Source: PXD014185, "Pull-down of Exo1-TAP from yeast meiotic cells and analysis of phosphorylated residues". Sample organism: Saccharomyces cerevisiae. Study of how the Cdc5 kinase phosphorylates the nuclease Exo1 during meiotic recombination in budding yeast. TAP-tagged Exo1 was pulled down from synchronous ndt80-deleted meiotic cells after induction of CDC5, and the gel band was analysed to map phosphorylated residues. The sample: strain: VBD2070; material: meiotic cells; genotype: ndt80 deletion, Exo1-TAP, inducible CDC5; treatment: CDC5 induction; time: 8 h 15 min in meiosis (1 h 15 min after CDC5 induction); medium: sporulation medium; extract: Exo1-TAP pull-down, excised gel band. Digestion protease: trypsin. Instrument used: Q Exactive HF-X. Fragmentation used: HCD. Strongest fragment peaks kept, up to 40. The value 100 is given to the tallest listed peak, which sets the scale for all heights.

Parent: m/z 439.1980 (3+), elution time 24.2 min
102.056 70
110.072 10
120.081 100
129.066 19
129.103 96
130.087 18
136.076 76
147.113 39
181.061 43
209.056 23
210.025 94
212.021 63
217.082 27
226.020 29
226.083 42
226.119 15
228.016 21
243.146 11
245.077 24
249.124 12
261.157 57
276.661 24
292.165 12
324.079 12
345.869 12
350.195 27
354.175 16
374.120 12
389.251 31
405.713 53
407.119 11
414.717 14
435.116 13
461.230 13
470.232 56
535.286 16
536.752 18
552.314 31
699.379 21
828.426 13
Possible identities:
- ENDEEFYKNK (prob. 0.99)
Molecular formula: C57H82N14O22 | Precursor error: -0.5 ppm | Explained intensity: 69% | Cleavages seen: 7 of 9 | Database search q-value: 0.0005 | Organism: Saccharomyces cerevisiae | Observed mass: 1314.572 Da | Residues the ladder does not order: E1-N2, D3-E4
Peak assignments:
imm. F 120.081
y1-H2O 129.103
imm. Y 136.076
a1 102.056
y2 261.157
y7-H2O++ 470.232
y6-H2O++ 405.713
b2-H2O 226.083
y1 147.113
y3 389.251
y4 552.314
int DE-CO 217.082
y5++ 350.195
int DE 245.077
y4++ 276.661
y5 699.379
y1-NH3 130.087
y8++ 536.752
y4-NH3 535.286
y6++ 414.717
y6 828.426
int YK 292.165
int DEE 374.120
y2-H2O 243.146